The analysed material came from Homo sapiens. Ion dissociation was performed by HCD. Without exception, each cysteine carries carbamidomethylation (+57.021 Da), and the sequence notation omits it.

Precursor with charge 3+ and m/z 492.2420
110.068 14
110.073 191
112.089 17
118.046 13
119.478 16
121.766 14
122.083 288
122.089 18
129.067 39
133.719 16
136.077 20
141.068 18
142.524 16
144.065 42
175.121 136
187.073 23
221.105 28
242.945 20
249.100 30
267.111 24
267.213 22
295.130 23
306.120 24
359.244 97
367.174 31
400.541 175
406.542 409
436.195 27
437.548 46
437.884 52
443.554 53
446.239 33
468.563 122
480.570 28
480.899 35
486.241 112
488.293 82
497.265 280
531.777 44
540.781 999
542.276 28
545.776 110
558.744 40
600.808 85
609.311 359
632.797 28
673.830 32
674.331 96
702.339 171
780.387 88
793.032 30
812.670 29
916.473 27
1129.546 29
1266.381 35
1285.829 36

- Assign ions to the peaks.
  - y1 +R, 175.12
- y3 +LA, 359.24
- y4 +E, 488.29
- y8^2, 497.27
- y9^2 +S, 540.78
- y10^2 +H, 609.31
- y10^3, 406.54
- y11^2 +E, 673.83
- y12^2 +G, 702.34
- y12^3, 468.56
- b2 +AG, 129.07
- b10^2, 558.74
- y9-18^2, 531.78
- prec-18^3, 486.24
- GE internal, 187.07
- EH-18 internal, 249.10
- EH internal, 267.11
- immonium H, 110.07
- immonium R-17, 112.09
- immonium Y, 136.08

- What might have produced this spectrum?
  1. AGEHSGRYEELAR | 99%